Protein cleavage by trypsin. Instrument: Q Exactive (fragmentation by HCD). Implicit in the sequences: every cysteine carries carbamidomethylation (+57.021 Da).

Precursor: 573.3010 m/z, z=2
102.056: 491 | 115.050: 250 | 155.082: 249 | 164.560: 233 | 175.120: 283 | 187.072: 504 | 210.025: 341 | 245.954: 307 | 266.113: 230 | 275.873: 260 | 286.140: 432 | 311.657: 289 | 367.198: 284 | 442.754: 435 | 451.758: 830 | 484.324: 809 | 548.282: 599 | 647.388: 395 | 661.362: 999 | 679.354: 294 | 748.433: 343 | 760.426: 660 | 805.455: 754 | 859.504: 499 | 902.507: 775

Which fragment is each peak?
mz,ion
102.056,imm E
115.050,b2
155.082,int PG
175.120,y1
187.072,int GE
442.754,y8-H2O 2+
451.758,y8 2+
484.324,y4
647.388,y5
748.433,y6
805.455,y7
902.507,y8

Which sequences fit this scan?
GGEPGTYPLVR (near certain, 99%)

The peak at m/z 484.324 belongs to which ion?
The peak at m/z 484.324 is y4: the last 4 residues (PLVR), charge 1+.